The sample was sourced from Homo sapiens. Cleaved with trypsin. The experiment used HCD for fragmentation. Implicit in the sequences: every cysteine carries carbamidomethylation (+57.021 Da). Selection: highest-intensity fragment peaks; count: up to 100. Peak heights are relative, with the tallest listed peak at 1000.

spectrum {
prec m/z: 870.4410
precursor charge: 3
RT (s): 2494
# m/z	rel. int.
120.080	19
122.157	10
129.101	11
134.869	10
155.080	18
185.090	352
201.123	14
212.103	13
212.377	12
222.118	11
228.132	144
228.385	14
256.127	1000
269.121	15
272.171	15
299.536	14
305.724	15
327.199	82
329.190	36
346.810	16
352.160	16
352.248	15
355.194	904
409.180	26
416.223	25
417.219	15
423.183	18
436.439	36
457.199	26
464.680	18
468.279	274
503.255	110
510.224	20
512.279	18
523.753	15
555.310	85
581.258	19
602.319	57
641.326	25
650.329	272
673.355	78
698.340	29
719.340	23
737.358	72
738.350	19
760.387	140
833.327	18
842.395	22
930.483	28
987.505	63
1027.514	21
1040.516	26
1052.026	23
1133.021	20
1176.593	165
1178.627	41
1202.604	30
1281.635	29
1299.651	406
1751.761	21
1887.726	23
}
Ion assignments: 272.171 y2; 329.190 y3; 416.223 y4; 503.255 y5; 602.319 y6; 673.355 y7; 760.387 y8; 930.483 y10; 987.505 y11; 1202.604 y14; 1299.651 y15; 650.329 y15(2+); 1027.514 y25(2+); 1281.635 y15-18; 641.326 y15-18(2+); 212.103 int. PGG; 228.132 int. AGV; 256.127 int. PSA; 355.194 int. LSGP
Top candidate: (carb)-AAAVLSGPSAGSAAGVPGGTGGLSAVSSGPR (confidence 0.90)
Monoisotopic mass: 2608.3205 Da; Error: -7.4 ppm; Matched intensity: 66%; Protein: Proline-, glutamic acid- and leucine-rich protein 1 (PELP1, Q8IZL8); Position in protein: 2-32; Neutral mass: 2608.301 Da; Residues whose order the peaks leave open: A1-S6, G7-V16, G18-T20, G22-L23, P30-R31